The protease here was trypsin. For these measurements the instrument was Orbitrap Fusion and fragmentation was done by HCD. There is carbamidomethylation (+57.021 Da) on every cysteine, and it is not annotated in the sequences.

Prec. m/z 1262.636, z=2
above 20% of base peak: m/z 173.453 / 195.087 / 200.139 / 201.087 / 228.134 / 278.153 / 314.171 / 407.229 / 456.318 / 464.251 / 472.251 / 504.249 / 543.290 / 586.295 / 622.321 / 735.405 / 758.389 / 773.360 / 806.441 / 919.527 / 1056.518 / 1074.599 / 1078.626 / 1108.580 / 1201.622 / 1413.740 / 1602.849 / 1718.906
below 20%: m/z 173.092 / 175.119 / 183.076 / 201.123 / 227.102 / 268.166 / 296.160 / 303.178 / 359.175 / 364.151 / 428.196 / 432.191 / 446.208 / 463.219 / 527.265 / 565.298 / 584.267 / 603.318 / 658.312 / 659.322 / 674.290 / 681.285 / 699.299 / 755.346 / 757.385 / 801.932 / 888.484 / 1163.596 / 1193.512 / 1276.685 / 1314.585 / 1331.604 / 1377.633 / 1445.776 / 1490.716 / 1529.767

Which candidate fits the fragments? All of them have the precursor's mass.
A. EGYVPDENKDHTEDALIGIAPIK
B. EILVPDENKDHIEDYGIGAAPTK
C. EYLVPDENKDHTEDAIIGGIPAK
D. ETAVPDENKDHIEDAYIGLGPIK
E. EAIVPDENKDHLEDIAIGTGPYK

Answer: E

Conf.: 0.99
Identified fragments: 407.229 is y3 | 464.251 is y4 | 565.298 is y5 | 622.321 is y6 | 735.405 is y7 | 806.441 is y8 | 919.527 is y9 | 1163.596 is y11 | 1276.685 is y12 | 1413.740 is y13 | 1056.518 is y19(2+) | 201.087 is b2 | 314.171 is b3 | 1490.716 is b13 | 183.076 is b2-H2O | 296.160 is b3-H2O | 173.092 is a2 | 584.267 is internal PDENK | 699.299 is internal PDENKD